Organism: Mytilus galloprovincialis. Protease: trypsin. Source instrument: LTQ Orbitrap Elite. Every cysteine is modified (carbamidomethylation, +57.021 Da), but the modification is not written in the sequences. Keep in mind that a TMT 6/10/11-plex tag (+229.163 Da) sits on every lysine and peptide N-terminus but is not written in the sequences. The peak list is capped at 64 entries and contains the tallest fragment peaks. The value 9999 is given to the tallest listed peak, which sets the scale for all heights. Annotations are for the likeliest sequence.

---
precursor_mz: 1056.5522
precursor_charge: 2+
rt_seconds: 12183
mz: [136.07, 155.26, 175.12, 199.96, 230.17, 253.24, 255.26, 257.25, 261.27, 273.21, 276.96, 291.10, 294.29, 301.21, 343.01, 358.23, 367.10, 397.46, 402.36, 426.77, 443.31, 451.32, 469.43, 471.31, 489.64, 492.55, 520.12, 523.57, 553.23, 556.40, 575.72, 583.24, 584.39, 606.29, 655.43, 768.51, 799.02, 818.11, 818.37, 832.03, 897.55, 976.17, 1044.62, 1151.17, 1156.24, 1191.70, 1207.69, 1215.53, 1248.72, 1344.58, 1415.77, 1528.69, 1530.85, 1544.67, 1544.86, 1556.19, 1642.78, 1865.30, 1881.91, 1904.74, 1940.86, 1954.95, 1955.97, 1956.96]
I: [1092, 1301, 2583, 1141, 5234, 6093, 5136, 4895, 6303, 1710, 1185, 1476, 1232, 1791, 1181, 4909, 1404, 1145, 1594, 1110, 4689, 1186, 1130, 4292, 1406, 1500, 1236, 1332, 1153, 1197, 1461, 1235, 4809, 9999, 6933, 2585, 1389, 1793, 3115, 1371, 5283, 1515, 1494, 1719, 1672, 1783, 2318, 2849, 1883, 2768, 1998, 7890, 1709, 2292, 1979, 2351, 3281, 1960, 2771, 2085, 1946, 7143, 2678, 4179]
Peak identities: [(175.12, "y1"), (606.29, "y5"), (818.37, "y7"), (1215.53, "y10"), (1344.58, "y11"), (1528.69, "y13"), (301.21, "b1"), (358.23, "b2"), (471.31, "b3"), (584.39, "b4"), (655.43, "b5"), (768.51, "b6"), (897.55, "b7"), (1044.62, "b8"), (1207.69, "b9"), (273.21, "a1"), (443.31, "a3"), (556.40, "a4"), (136.07, "immonium Y"), (230.17, "whole tag")]
Plausible peptides: {"AGLLALEFYSPDTGSWR": "very high"}
Modified residues: only the fixed ones
Chemical formula: C95[13C]4H147N22[15N]O28
Mass error: +0.4 ppm
Matched intensity: 45%
Cleavages seen: 12 of 16
Protein match: Dipeptidyl-peptidase III (MGAL_10B063171, A0A8B6BU86)
Residues: 4-20